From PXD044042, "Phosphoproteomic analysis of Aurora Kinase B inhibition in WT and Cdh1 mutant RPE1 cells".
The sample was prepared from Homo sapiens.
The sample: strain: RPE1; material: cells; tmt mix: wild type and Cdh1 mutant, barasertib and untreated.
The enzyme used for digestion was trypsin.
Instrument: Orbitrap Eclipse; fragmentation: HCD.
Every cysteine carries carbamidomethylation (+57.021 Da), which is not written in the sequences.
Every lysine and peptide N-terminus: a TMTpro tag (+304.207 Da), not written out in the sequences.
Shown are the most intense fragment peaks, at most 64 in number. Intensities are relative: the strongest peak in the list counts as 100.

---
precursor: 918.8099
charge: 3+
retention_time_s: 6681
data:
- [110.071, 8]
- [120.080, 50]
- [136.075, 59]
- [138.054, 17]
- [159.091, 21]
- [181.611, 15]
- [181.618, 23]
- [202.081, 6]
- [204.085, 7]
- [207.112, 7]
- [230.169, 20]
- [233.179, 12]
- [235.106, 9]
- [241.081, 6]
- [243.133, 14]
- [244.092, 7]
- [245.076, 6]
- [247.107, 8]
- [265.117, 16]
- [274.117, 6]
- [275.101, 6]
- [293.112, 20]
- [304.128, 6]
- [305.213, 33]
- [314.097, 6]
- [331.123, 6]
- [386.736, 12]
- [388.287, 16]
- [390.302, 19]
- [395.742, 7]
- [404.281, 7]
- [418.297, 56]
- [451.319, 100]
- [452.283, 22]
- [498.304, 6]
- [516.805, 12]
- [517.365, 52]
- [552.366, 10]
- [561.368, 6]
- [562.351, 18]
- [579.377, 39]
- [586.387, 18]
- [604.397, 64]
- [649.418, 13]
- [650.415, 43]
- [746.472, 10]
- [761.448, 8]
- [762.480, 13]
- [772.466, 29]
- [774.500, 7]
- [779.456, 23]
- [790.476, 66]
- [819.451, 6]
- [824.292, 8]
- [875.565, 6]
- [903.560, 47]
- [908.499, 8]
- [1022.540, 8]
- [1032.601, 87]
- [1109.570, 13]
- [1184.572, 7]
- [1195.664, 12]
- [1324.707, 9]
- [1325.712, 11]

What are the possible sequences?
IVSWLEYESSFSNEEAQK
Reliability: 0.99
Other possibilities: none in contention

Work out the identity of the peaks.
y1+ (451.319) | b6+ (1032.601) | b4+ (790.476) | b3+ (604.397) | immonium Y (136.075) | b1+ (418.297) | b2+ (517.365) | immonium F (120.080) | b5+ (903.560) | y3+ (650.415) | y2+ (579.377) | cleaved tag (305.213) | b4-H2O+ (772.466) | y4+ (779.456) | immonium W (159.091) | int(EY) (293.112) | a1+ (390.302) | y2-NH3+ (562.351) | b3-H2O+ (586.387) | int(EY-CO) (265.117) | int(LE) (243.133) | y7+ (1109.570) | a4+ (762.480) | b7+ (1195.664) | b8+ M+1 (1325.712) | int(SF) (235.106) | b8+ (1324.707) | y5+ (908.499) | y4-H2O+ (761.448) | y6+ (1022.540) | int(NE) (244.092) | int(SF-CO) (207.112) | int(SN) (202.081) | int(SNE) (331.123) | int(EY-H2O) (275.101) | int(SW) (274.117) | y2-H2O+ (561.368) | a5+ (875.565)

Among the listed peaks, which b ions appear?
b1, b2, b3, b4, b5, b6, b7 and b8.

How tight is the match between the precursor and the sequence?
By calculation the m/z is 918.8088, which means an error of +1.2 ppm.

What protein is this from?
Peptidyl-prolyl cis-trans isomerase FKBP4 (FKBP4, Q02790), residues 296 to 313.

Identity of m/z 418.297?
The peak at m/z 418.297 is assigned to b1+, which represents the first residue (I), charge 1+.